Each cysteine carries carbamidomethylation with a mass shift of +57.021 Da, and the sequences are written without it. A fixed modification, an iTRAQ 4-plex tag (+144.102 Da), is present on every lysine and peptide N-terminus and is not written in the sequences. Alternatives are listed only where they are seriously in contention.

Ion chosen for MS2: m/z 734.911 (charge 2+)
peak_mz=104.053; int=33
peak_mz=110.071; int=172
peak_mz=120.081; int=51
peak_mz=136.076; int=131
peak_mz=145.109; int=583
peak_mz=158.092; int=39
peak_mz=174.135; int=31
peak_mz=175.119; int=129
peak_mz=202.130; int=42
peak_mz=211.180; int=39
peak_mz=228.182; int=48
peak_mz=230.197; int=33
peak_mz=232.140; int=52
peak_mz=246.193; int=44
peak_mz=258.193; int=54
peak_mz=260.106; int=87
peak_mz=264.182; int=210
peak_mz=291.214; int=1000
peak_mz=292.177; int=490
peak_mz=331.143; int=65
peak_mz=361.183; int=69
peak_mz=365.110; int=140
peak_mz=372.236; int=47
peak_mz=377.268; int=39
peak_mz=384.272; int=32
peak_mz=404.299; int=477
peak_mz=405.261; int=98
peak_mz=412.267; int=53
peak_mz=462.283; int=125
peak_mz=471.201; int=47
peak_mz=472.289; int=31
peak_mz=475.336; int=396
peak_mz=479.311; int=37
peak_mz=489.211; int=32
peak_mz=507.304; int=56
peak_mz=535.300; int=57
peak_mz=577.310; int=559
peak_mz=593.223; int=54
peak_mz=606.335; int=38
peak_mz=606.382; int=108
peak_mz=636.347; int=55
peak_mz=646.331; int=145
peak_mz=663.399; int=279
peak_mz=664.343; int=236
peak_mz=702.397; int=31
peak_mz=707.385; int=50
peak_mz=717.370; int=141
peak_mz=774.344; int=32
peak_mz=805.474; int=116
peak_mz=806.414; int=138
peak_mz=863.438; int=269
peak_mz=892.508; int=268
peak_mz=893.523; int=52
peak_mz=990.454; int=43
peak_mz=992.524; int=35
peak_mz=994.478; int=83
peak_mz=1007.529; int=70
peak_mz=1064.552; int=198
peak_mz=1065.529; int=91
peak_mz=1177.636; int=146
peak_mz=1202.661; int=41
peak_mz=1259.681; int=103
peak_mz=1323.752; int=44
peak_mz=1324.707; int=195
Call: FLGDSAAGMAIK [0.90]
Elemental formula: C60[13C]6H109N15[15N]2O18S | Calculated monoisotopic mass: 1467.7999 Da | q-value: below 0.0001 | Protein: Hypoxia up-regulated protein 1 (Hyou1, Q9JKR6) | Taxon: Mus musculus | Observed mass: 1467.807 Da
Matched peaks: 104.053 (imm. M), 120.081 (imm. F), 145.109 (cleaved tag), 260.106 (int. AGM), 264.182 (a1), 291.214 (y1), 292.177 (b1), 331.143 (int. AAGM), 377.268 (a2), 404.299 (y2), 405.261 (b2), 462.283 (b3), 475.336 (y3), 577.310 (b4), 606.382 (y4), 636.347 (a5), 646.331 (b5-H2O), 663.399 (y5), 664.343 (b5), 717.370 (b6-H2O), 805.474 (y7), 806.414 (b7), 863.438 (b8), 892.508 (y8), 994.478 (b9), 1007.529 (y9), 1064.552 (y10), 1177.636 (y11)

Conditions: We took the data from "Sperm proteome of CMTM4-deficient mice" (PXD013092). The sample originates from Mus musculus. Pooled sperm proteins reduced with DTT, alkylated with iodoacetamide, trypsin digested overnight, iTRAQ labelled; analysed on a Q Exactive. The sample: material: sperm; itraq mix: Cmtm4 knockout and wild type. The digest was prepared with trypsin. Spectra from Q Exactive.